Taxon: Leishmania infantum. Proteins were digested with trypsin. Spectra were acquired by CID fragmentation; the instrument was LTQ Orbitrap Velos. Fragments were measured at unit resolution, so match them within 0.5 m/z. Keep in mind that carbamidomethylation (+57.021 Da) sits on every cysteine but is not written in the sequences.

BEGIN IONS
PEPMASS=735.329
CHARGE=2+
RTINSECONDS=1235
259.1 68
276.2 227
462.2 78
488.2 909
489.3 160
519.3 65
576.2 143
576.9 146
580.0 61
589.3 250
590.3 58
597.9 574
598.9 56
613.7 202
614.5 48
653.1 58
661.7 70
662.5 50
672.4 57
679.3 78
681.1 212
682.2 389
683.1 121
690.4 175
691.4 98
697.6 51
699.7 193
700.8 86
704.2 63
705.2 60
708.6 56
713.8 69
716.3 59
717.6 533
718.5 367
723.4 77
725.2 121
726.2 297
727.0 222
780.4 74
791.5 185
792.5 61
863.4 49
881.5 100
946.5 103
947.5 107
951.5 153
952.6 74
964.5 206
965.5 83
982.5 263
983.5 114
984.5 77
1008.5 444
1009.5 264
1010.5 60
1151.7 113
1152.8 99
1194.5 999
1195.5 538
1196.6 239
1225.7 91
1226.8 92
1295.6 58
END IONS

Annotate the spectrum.
ion	m/z
y4	488.2
y5 +T	589.3
y6 +T	690.4
y7 +T	791.5
y8 +C	951.5
y9 +G	1008.5
y10 +W	1194.5
y10^2+	597.9
b2 +FQ	276.2
b3 +W	462.2
b4 +G	519.3
b5 +C	679.3
b6 +T	780.4
b7 +T	881.5
b8 +T	982.5
b11 +PTD	1295.6
y6-H2O	672.4
b2-NH3	259.1
b7-H2O	863.4
b8-H2O	964.5
precursor-H2O^2+	726.2
y4 iso1	489.3
y5 iso1	590.3
y6 iso1	691.4
y7 iso1	792.5
y8 iso1	952.6
b8-H2O iso1	965.5
b8 iso1	983.5
y9 iso1	1009.5
y10 iso1	1195.5

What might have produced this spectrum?
FQWGCTTTPTDR (0.99)

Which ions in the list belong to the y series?
y4, y5, y6, y7, y8, y9 and y10.

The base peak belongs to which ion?
At m/z 1194.5: y10, corresponding to the last 10 residues (WGCTTTPTDR), charge 1+.

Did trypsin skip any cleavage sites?
Missed sites: 0.

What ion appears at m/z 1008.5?
m/z: 1008.5 | Ion: y9 | Description: the last 9 residues (GCTTTPTDR), charge 1+